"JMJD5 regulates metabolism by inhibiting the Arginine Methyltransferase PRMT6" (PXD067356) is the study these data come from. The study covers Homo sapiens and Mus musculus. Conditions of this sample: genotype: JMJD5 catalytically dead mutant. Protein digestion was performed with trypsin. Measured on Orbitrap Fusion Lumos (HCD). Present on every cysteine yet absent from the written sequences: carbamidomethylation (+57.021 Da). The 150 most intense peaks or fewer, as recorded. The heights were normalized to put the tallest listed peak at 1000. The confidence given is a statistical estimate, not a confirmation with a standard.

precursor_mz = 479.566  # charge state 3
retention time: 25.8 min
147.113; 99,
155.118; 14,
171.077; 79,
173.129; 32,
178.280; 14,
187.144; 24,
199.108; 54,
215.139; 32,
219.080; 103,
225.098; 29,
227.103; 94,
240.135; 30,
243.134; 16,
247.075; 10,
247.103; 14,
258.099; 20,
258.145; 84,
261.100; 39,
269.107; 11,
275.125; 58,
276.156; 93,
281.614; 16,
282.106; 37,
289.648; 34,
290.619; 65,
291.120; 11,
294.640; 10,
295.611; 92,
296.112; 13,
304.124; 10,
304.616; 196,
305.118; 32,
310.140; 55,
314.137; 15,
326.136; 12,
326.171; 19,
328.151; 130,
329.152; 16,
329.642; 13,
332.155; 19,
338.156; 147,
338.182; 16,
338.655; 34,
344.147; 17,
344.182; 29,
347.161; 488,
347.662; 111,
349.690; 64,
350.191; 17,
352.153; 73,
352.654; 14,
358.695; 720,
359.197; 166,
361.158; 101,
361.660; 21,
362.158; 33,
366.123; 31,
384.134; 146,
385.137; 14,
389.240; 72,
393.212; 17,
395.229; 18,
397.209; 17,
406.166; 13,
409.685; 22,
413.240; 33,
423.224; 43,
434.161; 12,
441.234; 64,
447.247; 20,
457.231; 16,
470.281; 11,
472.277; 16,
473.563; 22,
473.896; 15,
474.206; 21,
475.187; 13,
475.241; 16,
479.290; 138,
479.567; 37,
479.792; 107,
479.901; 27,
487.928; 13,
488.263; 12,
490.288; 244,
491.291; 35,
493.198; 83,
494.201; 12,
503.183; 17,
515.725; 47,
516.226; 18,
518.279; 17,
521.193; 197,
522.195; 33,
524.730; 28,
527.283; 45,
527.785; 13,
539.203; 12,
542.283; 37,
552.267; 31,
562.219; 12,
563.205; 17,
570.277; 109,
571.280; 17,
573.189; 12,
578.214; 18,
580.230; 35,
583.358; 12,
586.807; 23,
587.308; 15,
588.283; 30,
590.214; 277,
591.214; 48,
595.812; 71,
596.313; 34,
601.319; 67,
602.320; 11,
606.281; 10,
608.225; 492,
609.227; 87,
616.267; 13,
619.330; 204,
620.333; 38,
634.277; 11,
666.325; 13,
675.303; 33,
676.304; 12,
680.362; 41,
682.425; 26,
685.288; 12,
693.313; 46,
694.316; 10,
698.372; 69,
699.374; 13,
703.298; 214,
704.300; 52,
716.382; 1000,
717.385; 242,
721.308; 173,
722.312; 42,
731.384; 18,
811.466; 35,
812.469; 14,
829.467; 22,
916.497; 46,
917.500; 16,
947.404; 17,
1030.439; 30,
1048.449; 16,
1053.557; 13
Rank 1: DMHHSLPETLEK
Probability: 99%
Other possibilities: none
Modified residues: none
Formula: C61H97N17O21S
Bonds covered: 10 of 11
From protein: M-phase phosphoprotein 9 (MPHOSPH9, Q99550)
Residues: 373-384
Protein's organism: Homo sapiens
Observed mass: 1435.676 Da
Order not shown by the fragments: D1-M2
Interpreted peaks:
* 716.38 = y6
* 358.70 = y6++
* 608.23 = b5
* 590.21 = b5-H2O
* 490.29 = y4
* 717.39 = y6 13C
* 703.30 = b6-H2O
* 619.33 = y5
* 521.19 = b4
* 304.62 = b5++
* 721.31 = b6
* 359.20 = y6++ 13C
* 384.13 = b3
* 328.15 = int PET
* 570.28 = int PETLE
* 219.08 = a2
* 361.16 = b6++
* 147.11 = y1
* 227.10 = int PE
* 276.16 = y2
* 295.61 = b5-H2O++
* 609.23 = b5 13C
* 258.15 = y2-H2O
* 493.20 = a4
* 352.15 = b6-H2O++
* 389.24 = y3
* 595.81 = y10++
* 698.37 = y6-H2O
* 601.32 = y5-H2O
* 441.23 = int LPET
* 349.69 = y6-H2O++
* 275.13 = int HH
* 310.14 = int PET-H2O
* 199.11 = int PE-CO
* 704.30 = b6-H2O 13C
* 591.21 = b5-H2O 13C
* 515.73 = b9-H2O++
* 916.50 = y8
* 693.31 = a6
* 527.28 = y9++
* 722.31 = b6 13C
* 261.10 = b4++
* 620.33 = y5 13C
* 479.57 = parent+++
* 580.23 = a5
* 491.29 = y4 13C
* 596.31 = y10++ 13C
* 362.16 = int HHS
* 522.20 = b4 13C
* 215.14 = int TL
* 305.12 = b5++ 13C
* 366.12 = b3-H2O
* 1030.44 = b9-H2O
* 225.10 = int HS
* 344.18 = int ETL
* 524.73 = b9++
* 479.90 = parent+++ 13C
* 187.14 = int TL-CO
* 586.81 = y10-H2O++
* 409.69 = b7++
* 473.56 = parent-H2O+++
* 829.47 = y7
* 361.66 = b6++ 13C
* 474.21 = b8++
* 326.17 = int ETL-H2O
* 516.23 = b9-H2O++ 13C
* 350.19 = y6-H2O++ 13C
* 571.28 = int PETLE 13C
* 503.18 = b4-H2O
* 344.15 = int HHS-H2O
* 518.28 = y9-H2O++
* 947.40 = b8
* 1048.45 = b9
* 472.28 = y4-H2O
* 917.50 = y8 13C
* 338.18 = int HSL
* 475.24 = int HHSL
* 243.13 = int LE
* 329.15 = int PET 13C
* 473.90 = parent-H2O+++ 13C
* 587.31 = y10-H2O++ 13C
* 352.65 = b6-H2O++ 13C
* 385.14 = b3 13C
* 1053.56 = y9
* 699.37 = y6-H2O 13C
* 296.11 = b5-H2O++ 13C
* 527.79 = y9++ 13C
* 406.17 = int MHH
* 494.20 = a4 13C
* 602.32 = y5-H2O 13C
* 269.11 = int MH
* 247.08 = b2
* 694.32 = a6 13C